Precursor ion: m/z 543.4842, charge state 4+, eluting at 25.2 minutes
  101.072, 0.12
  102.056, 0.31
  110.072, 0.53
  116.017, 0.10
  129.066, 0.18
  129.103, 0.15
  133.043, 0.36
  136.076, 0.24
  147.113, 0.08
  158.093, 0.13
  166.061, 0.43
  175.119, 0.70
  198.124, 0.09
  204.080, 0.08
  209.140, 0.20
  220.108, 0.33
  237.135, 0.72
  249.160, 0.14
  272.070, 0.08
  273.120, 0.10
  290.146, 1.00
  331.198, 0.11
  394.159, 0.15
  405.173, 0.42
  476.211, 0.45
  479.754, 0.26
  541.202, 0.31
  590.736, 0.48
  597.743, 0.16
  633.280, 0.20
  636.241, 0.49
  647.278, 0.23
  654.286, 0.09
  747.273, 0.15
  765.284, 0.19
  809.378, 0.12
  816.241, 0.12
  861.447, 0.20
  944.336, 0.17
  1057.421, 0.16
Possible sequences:
1. VHKEC(cam)C(cam)H(cam)GDLLEC(cam)ADDR | uncertain
2. VHK(cam)EC(cam)C(cam)HGDLLEC(cam)ADDR | outside chance
3. VHKE(cam)C(cam)C(cam)HGDLLEC(cam)ADDR | outside chance
4. VHKEC(cam)C(cam)HGD(cam)LLEC(cam)ADDR | outside chance
Too few site-determining ions to place the modification firmly.
Observed mass: 2169.908 Da
Ion assignments, taking the likeliest candidate: 102.056 [E immonium], 110.072 [H immonium], 133.043 [C(cam) immonium], 158.093 [y1-NH3], 175.119 [y1], 209.140 [a2], 237.135 [b2], 273.120 [y2-NH3], 290.146 [y2], 394.159 [b9^3+], 405.173 [y3], 476.211 [y4], 590.736 [b9^2+], 636.241 [y5], 647.278 [b10^2+], 747.273 [y6-H2O], 765.284 [y6]

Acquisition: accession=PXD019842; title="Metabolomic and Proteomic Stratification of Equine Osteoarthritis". Material from Equus caballus was analysed. Sample details: material: synovial fluid; extract: native (no depletion). Protein digestion was performed with trypsin. Acquisition instrument: Q Exactive.